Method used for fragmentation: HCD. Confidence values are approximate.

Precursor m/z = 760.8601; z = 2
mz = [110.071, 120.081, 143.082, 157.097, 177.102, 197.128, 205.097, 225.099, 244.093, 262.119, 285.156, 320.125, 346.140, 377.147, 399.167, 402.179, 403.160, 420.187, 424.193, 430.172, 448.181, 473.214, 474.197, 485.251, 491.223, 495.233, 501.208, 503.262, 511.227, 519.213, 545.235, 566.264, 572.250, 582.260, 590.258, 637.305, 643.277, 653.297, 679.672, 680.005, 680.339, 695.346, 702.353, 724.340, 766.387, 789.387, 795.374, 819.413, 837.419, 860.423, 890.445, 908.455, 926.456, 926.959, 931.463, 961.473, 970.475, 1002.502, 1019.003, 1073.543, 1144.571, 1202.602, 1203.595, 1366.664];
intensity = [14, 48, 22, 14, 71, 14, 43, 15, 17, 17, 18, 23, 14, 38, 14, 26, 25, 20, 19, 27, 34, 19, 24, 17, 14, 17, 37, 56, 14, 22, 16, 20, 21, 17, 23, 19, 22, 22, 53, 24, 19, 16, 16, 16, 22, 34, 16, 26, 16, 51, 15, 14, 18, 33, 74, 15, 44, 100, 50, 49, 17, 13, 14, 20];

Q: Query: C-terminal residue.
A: Phenylalanine, written F.

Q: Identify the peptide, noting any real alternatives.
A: {"GFGDAAAAASAQHSLF": "high"}

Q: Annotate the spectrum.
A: y4 503.26 | y6 702.35 | y7 789.39 | y8 860.42 | y9 931.46 | y10 1002.50 | y11 1073.54 | y12 1144.57 | b2 205.10 | b3 262.12 | b4 377.15 | b5 448.18 | b6 519.21 | b7 590.26 | y4-H2O 485.25 | b5-H2O 430.17 | b6-H2O 501.21 | b7-H2O 572.25 | b8-H2O 643.28 | a2 177.10 | a5 420.19 | a6 491.22 | AA internal 143.08 | HS internal 225.10 | GDA internal 244.09 | AAAA internal 285.16 | FGD internal 320.13 | SAQH internal 424.19 | imm(H) 110.07 | imm(F) 120.08

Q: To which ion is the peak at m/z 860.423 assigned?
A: m/z 860.423 represents y8, namely the last 8 residues (ASAQHSLF), charge 1+.

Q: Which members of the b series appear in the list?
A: b2, b3, b4, b5, b6 and b7.

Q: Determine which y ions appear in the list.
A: y4, y6, y7, y8, y9, y10, y11 and y12.